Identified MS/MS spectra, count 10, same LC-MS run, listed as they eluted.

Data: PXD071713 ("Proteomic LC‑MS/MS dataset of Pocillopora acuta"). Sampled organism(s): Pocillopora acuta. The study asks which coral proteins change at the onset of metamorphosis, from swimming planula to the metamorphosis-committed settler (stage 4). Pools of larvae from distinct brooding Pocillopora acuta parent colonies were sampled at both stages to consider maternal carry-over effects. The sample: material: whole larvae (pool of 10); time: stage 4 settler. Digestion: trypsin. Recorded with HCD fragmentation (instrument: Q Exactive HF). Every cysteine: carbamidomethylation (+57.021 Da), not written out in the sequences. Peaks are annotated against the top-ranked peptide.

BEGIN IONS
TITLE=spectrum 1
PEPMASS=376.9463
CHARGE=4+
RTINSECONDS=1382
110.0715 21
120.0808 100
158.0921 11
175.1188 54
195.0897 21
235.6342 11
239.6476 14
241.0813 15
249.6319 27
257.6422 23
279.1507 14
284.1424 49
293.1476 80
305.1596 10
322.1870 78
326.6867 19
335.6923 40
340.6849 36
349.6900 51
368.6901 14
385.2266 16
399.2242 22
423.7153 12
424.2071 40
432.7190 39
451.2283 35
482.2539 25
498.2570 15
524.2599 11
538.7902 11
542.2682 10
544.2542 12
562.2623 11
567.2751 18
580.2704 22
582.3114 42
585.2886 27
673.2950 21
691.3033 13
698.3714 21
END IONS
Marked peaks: y1 +R = 175.1188, y3++ +FR = 239.6476, y5++ +EE = 368.6901, y6++ +Q = 432.7190, y7++ +V = 482.2539, y8++ +L = 538.7902, y9++ +S = 582.3114, b5 = 542.2682, y1-NH3 = 158.0921, y6-H2O++ = 423.7153, y6-NH3++ = 424.2071, b5-H2O = 524.2599, EEFR internal = 562.2623, H immonium = 110.0715, F immonium = 120.0808
Possible identities:
* FGHSLVQEEFRR (98%)

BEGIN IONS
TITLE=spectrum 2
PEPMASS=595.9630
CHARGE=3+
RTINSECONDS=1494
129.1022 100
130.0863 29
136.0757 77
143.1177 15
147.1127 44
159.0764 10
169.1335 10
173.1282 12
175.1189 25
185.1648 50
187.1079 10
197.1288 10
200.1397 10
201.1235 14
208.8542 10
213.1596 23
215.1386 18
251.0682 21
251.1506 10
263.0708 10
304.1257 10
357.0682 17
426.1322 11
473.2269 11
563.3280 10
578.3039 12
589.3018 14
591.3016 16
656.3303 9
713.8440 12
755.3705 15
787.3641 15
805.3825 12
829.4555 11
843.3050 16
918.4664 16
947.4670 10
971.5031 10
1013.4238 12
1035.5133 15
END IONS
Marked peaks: y1 +K = 147.1127, y9 = 1035.5133, y11++ +YL = 656.3303, y12++ +D = 713.8440, y13++ +M[Oxidation] = 787.3641, b2 +IV = 213.1596, y1-H2O = 129.1022, y1-NH3 = 130.0863, y13-CH4SO++ = 755.3705, a2 = 185.1648, M[Oxidation]DY internal = 426.1322, Y immonium = 136.0757
Possible identities:
* IVM[Oxidation]DYLAQM[Oxidation]DKDAIK (90%)

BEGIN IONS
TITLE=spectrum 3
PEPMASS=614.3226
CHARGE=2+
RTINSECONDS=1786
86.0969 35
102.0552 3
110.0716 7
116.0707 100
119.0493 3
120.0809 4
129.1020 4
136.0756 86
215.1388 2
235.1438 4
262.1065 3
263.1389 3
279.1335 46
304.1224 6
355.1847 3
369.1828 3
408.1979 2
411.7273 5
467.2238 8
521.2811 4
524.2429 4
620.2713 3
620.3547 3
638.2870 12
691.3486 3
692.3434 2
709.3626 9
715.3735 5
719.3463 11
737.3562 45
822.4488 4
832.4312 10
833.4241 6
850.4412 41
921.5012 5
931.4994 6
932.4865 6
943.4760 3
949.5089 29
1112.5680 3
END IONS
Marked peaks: y1 +P = 116.0707, y2 +Y = 279.1335, b4 = 467.2238, b5 +G = 524.2429, b6 +N = 638.2870, b7 +V = 737.3562, b7++ = 369.1828, b8 +I = 850.4412, b9 +V = 949.5089, b10 +Y = 1112.5680, b6-H2O = 620.2713, b7-H2O = 719.3463, b8-H2O = 832.4312, b9-H2O = 931.4994, b9-NH3 = 932.4865, a1 = 102.0552, a7 = 709.3626, a8 = 822.4488, VY-CO internal = 235.1438, VY internal = 263.1389, HGNV internal = 408.1979, L/I immonium = 86.0969, H immonium = 110.0716, Y immonium = 136.0756
Possible identities:
* ESLHGNVIVYP (99%)

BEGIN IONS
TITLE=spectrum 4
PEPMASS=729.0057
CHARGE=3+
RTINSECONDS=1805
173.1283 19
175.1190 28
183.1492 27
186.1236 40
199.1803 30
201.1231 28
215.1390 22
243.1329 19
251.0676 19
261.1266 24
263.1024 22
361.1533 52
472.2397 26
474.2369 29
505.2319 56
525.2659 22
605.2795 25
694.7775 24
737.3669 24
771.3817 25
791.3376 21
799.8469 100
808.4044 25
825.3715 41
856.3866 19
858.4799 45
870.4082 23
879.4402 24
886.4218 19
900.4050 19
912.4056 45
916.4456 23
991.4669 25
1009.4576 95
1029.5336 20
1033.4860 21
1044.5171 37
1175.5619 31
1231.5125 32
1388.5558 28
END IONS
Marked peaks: y8 = 870.4082, y13 = 1388.5558, y13++ = 694.7775, y15++ +PL = 799.8469, y16++ +L = 856.3866, b3 +NVM[Oxidation] = 361.1533, b4 +L = 474.2369, y15-NH3++ = 791.3376, b16-H2O++ = 825.3715, a2 = 186.1236
Possible identities:
* NVM[Oxidation]LLPLGACDDGAHSQNEK (90%)

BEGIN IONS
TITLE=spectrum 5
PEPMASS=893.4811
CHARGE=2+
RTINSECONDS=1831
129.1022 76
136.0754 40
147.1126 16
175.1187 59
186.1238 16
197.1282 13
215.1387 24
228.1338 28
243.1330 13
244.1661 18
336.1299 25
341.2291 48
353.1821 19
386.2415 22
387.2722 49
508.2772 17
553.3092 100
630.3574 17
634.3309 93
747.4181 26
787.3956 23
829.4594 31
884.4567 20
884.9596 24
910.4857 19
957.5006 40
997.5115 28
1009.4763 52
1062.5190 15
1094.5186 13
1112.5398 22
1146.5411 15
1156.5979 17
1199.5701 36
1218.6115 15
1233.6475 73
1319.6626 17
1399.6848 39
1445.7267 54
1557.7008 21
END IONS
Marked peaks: y1 +R = 175.1187, y3 +VL = 387.2722, y5 +QD = 630.3574, y8 +PTE = 957.5006, y10 +YL = 1233.6475, y12 +PD = 1445.7267, b3 +LAR = 341.2291, b5 +PD = 553.3092, b7 +YL = 829.4594, b10 +PTE = 1156.5979, b12 +QD = 1399.6848, precursor-NH3++ = 884.9596, Y immonium = 136.0754
Possible identities:
* LARPDYLPTEQDVLR (90%)
Probable second peptide in the scan: SGKIPNSAITATSSYSDSYLPQYAR/3 at m/z 893.11, with b4 = 386.2415, y5 = 634.3309, y6 = 747.4181, y8 = 997.5115, y9 = 1112.5398, y10 = 1199.5701

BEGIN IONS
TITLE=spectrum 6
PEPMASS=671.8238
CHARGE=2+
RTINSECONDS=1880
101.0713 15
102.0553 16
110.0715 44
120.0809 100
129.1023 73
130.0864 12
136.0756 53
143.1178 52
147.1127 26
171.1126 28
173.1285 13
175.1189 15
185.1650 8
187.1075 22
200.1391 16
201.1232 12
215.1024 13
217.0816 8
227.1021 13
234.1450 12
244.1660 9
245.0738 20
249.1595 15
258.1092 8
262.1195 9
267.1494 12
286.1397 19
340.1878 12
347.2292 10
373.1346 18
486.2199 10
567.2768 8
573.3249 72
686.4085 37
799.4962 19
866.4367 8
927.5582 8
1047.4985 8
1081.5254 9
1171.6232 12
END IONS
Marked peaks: y1 +K = 147.1127, y4 +QYE = 567.2768, y6 +WL = 866.4367, y9 +SGA = 1081.5254, b2 +FN = 262.1195, y1-H2O = 129.1023, y1-NH3 = 130.0864, Q immonium = 101.0713, E immonium = 102.0553, F immonium = 120.0809, Y immonium = 136.0756
Possible identities:
* FNSGAWLQYEK (90%)
Probable second peptide in the scan: AVDEQILPEISK/2 at m/z 671.37, with b2 = 171.1126, y2 = 234.1450, b3 = 286.1397, y3 = 347.2292, y5 = 573.3249, y6 = 686.4085, y7 = 799.4962, y10 = 1171.6232

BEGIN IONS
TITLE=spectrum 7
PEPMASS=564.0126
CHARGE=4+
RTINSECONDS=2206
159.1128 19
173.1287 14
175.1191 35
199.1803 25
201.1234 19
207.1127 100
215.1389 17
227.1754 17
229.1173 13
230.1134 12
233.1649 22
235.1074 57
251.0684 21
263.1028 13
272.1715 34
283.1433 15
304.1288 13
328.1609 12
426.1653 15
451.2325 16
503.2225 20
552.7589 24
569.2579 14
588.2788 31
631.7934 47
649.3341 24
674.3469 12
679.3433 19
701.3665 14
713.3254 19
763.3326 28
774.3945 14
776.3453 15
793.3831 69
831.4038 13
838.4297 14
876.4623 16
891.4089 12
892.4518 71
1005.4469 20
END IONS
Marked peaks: y1 +R = 175.1191, y2 +P = 272.1715, y4 +CH = 569.2579, y6 +GH = 763.3326, y7 +Q = 891.4089, y8 +N = 1005.4469, y8++ = 503.2225, y9++ +V = 552.7589, y10++ +A = 588.2788, y11++ +S = 631.7934, y12++ +Y = 713.3254, b3 +YFD = 426.1653, a2 = 283.1433
Possible identities:
* YFDFLAAYSAVNQGHCHPR (99%)

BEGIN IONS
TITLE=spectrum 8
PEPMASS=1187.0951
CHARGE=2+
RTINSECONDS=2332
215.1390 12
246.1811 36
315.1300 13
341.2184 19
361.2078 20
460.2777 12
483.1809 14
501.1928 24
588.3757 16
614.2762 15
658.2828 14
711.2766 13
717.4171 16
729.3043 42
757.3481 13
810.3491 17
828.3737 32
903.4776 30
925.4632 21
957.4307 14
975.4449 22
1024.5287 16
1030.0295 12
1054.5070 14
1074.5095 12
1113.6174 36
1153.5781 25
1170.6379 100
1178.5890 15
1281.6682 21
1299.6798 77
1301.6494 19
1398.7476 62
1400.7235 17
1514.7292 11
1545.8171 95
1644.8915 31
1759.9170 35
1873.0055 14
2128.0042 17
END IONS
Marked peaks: y2 +VK = 246.1811, y3 +D = 361.2078, y4 +V = 460.2777, y5 +K = 588.3757, y6 +E = 717.4171, y8 +GE = 903.4776, y10 +PL = 1113.6174, y11 +G = 1170.6379, y12 +E = 1299.6798, y13 +V = 1398.7476, y14 +F = 1545.8171, y15 +V = 1644.8915, y16 +D = 1759.9170, y17 +L = 1873.0055, y19++ +GE = 1030.0295, b4 = 315.1300, b6 +GE = 501.1928, b7 +L = 614.2762, b8 +D = 729.3043, b9 +V = 828.3737, b10 +F = 975.4449, b11 +V = 1074.5095, b21 = 2128.0042, y12-H2O = 1281.6682, b6-H2O = 483.1809, b10-H2O = 957.4307, precursor-NH3++ = 1178.5890
Possible identities:
* AAGDGELDVFVEGPLGEEKVDVK (99%)

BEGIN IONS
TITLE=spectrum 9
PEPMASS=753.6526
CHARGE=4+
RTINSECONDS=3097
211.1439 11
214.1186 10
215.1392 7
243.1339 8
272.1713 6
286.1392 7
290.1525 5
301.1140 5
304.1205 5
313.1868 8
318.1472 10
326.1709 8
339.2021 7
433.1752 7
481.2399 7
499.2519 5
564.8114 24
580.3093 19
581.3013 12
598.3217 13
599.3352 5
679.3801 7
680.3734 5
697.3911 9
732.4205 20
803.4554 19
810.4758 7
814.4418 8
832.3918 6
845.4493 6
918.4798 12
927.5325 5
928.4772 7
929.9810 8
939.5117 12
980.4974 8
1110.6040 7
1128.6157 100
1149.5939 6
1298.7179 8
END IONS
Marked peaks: y6 = 732.4205, y7 +A = 803.4554, y8 +D = 918.4798, y10 +PL = 1128.6157, y10++ = 564.8114, y12 +GI = 1298.7179, y17++ = 929.9810, y18++ +T = 980.4974, b3 +EGV = 286.1392, b5 +VN = 499.2519, b6 +V = 598.3217, b7 +V = 697.3911, b8 +L = 810.4758, b9 +E = 939.5117, y10-H2O = 1110.6040, y21-NH3++ = 1149.5939, b5-H2O = 481.2399, b6-H2O = 580.3093, b6-NH3 = 581.3013, b7-H2O = 679.3801, b7-NH3 = 680.3734, IP internal = 211.1439, VN internal = 214.1186, LT internal = 215.1392, LE internal = 243.1339, GQD internal = 301.1140, VVN internal = 313.1868, IM[Oxidation]G internal = 318.1472, PLD internal = 326.1709, DIM[Oxidation]G internal = 433.1752
Possible identities:
* EGVVNVVLELTGQDIM[Oxidation]GIPLDAPLTHHK (90%)

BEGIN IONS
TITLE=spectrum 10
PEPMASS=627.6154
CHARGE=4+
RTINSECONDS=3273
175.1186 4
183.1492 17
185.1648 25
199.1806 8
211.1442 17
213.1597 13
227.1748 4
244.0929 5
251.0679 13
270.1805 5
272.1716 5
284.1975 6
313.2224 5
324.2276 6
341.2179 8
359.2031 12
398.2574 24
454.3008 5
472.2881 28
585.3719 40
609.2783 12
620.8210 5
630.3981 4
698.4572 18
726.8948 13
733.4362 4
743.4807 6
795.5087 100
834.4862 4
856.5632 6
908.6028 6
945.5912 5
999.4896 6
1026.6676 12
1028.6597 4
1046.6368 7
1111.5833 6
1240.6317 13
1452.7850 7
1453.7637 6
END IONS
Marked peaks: y1 +R = 175.1186, y2 +P = 272.1716, y3 +S = 359.2031, y4 +L = 472.2881, y5 +I = 585.3719, y6 +L = 698.4572, y7 +P = 795.5087, y7++ = 398.2574, b2 +IV = 213.1597, b3 +G = 270.1805, b4 +A = 341.2179, b5 +I = 454.3008, b9 = 945.5912, b10 +T = 1046.6368, b13 +YNE = 1452.7850, b13++ = 726.8948, a2 = 185.1648, a4 = 313.2224, LP-CO internal = 183.1492, IL-CO internal = 199.1806, LP internal = 211.1442, IL internal = 227.1748, NE internal = 244.0929, LPL internal = 324.2276
Possible identities:
* IVGAILQHITYNEFLPLILSPR (99%)